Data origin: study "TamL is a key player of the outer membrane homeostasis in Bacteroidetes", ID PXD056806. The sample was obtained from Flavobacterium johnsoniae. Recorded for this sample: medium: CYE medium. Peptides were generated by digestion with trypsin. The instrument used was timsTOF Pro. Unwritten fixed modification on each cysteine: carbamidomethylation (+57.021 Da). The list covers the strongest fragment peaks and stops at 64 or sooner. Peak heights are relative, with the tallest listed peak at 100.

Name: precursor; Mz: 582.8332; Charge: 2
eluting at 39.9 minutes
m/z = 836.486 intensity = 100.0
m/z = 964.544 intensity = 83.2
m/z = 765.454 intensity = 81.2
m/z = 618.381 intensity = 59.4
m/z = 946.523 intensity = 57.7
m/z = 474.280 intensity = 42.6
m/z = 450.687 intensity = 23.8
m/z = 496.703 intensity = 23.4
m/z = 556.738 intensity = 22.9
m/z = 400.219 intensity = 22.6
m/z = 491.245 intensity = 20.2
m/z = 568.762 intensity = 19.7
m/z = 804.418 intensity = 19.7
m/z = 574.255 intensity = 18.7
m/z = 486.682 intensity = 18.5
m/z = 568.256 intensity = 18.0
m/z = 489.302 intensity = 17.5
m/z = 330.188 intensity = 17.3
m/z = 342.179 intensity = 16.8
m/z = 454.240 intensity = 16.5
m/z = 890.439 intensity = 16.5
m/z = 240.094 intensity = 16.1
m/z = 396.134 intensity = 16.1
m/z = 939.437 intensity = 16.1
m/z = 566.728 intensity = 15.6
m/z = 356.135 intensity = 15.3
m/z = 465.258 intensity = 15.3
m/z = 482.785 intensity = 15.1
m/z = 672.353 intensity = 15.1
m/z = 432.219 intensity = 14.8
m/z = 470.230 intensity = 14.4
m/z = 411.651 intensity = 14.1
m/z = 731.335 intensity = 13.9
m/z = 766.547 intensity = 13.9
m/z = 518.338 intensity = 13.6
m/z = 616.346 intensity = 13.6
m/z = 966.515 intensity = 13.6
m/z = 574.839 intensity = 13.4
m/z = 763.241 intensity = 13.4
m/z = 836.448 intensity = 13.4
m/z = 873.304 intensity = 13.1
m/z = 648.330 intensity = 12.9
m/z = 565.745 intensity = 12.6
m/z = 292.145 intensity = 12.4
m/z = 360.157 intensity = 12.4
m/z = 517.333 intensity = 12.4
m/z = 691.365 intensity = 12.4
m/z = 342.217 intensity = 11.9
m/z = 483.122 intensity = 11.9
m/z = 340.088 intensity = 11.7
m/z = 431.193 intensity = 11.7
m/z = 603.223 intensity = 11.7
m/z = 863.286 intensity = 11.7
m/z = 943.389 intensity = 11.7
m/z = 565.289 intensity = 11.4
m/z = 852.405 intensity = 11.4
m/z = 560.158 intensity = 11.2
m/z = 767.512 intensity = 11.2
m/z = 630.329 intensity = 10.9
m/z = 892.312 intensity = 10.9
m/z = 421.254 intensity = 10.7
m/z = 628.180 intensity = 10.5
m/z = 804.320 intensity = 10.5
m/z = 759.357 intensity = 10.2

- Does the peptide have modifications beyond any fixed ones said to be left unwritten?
  None to report.

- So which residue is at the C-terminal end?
  K, lysine.

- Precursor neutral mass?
  From (m/z − 1.00728) × 2 we get 1163.652 Da.

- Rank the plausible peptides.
  SLQAFTELKK
Confidence in the match: almost certain, 99%

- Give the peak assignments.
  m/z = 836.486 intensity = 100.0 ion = y7
m/z = 964.544 intensity = 83.2 ion = y8
m/z = 765.454 intensity = 81.2 ion = y6
m/z = 618.381 intensity = 59.4 ion = y5
m/z = 946.523 intensity = 57.7 ion = unassigned
m/z = 474.280 intensity = 42.6 ion = unassigned
m/z = 450.687 intensity = 23.8 ion = unassigned
m/z = 496.703 intensity = 23.4 ion = unassigned
m/z = 556.738 intensity = 22.9 ion = unassigned
m/z = 400.219 intensity = 22.6 ion = b4
m/z = 491.245 intensity = 20.2 ion = unassigned
m/z = 568.762 intensity = 19.7 ion = unassigned
m/z = 804.418 intensity = 19.7 ion = unassigned
m/z = 574.255 intensity = 18.7 ion = unassigned
m/z = 486.682 intensity = 18.5 ion = unassigned
m/z = 568.256 intensity = 18.0 ion = unassigned
m/z = 489.302 intensity = 17.5 ion = unassigned
m/z = 330.188 intensity = 17.3 ion = unassigned
m/z = 342.179 intensity = 16.8 ion = unassigned
m/z = 454.240 intensity = 16.5 ion = unassigned
m/z = 890.439 intensity = 16.5 ion = unassigned
m/z = 240.094 intensity = 16.1 ion = unassigned
m/z = 396.134 intensity = 16.1 ion = unassigned
m/z = 939.437 intensity = 16.1 ion = unassigned
m/z = 566.728 intensity = 15.6 ion = unassigned
m/z = 356.135 intensity = 15.3 ion = unassigned
m/z = 465.258 intensity = 15.3 ion = unassigned
m/z = 482.785 intensity = 15.1 ion = unassigned
m/z = 672.353 intensity = 15.1 ion = unassigned
m/z = 432.219 intensity = 14.8 ion = unassigned
m/z = 470.230 intensity = 14.4 ion = unassigned
m/z = 411.651 intensity = 14.1 ion = unassigned
m/z = 731.335 intensity = 13.9 ion = unassigned
m/z = 766.547 intensity = 13.9 ion = unassigned
m/z = 518.338 intensity = 13.6 ion = unassigned
m/z = 616.346 intensity = 13.6 ion = unassigned
m/z = 966.515 intensity = 13.6 ion = unassigned
m/z = 574.839 intensity = 13.4 ion = unassigned
m/z = 763.241 intensity = 13.4 ion = unassigned
m/z = 836.448 intensity = 13.4 ion = unassigned
m/z = 873.304 intensity = 13.1 ion = unassigned
m/z = 648.330 intensity = 12.9 ion = b6
m/z = 565.745 intensity = 12.6 ion = unassigned
m/z = 292.145 intensity = 12.4 ion = unassigned
m/z = 360.157 intensity = 12.4 ion = unassigned
m/z = 517.333 intensity = 12.4 ion = y4
m/z = 691.365 intensity = 12.4 ion = unassigned
m/z = 342.217 intensity = 11.9 ion = unassigned
m/z = 483.122 intensity = 11.9 ion = unassigned
m/z = 340.088 intensity = 11.7 ion = unassigned
m/z = 431.193 intensity = 11.7 ion = unassigned
m/z = 603.223 intensity = 11.7 ion = unassigned
m/z = 863.286 intensity = 11.7 ion = unassigned
m/z = 943.389 intensity = 11.7 ion = unassigned
m/z = 565.289 intensity = 11.4 ion = unassigned
m/z = 852.405 intensity = 11.4 ion = unassigned
m/z = 560.158 intensity = 11.2 ion = unassigned
m/z = 767.512 intensity = 11.2 ion = unassigned
m/z = 630.329 intensity = 10.9 ion = b6-H2O
m/z = 892.312 intensity = 10.9 ion = unassigned
m/z = 421.254 intensity = 10.7 ion = unassigned
m/z = 628.180 intensity = 10.5 ion = unassigned
m/z = 804.320 intensity = 10.5 ion = unassigned
m/z = 759.357 intensity = 10.2 ion = unassigned

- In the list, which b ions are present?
  b4 and b6.

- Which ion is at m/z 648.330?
  Peak at m/z 648.330, assigned b6: the first 6 residues (SLQAFT), charge 1+.